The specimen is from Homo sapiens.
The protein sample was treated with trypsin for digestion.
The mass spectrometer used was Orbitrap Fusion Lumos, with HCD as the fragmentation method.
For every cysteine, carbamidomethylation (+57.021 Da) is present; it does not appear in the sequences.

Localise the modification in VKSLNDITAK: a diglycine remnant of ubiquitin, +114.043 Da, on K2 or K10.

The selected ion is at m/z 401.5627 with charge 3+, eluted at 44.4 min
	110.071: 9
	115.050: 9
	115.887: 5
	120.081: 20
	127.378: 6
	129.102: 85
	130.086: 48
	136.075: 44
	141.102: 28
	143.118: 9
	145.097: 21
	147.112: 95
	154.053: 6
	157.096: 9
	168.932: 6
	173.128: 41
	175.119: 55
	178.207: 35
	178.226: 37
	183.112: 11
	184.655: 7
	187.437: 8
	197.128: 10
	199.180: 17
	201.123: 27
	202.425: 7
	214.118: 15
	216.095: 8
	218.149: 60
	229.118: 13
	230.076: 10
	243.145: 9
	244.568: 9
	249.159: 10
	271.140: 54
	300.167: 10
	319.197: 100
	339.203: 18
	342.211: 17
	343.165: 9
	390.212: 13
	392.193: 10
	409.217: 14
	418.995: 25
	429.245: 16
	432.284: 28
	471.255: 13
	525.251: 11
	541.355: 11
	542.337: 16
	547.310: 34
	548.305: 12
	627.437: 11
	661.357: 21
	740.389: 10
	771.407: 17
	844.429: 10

The ions y1 at 147.112, y2 at 218.149 and y3 at 319.197 fit K2 and not K10. The modification resides on K2; written in full, VK(gg)SLNDITAK.

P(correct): 0.99
Labelled peaks: 129.102 [y1-H2O], 130.086 [y1-NH3], 147.112 [y1], 201.123 [y2-NH3], 218.149 [y2], 319.197 [y3], 342.211 [b2], 429.245 [b3], 432.284 [y4], 542.337 [b4], 547.310 [y5], 661.357 [y6], 771.407 [b6], 844.429 [y8-NH3]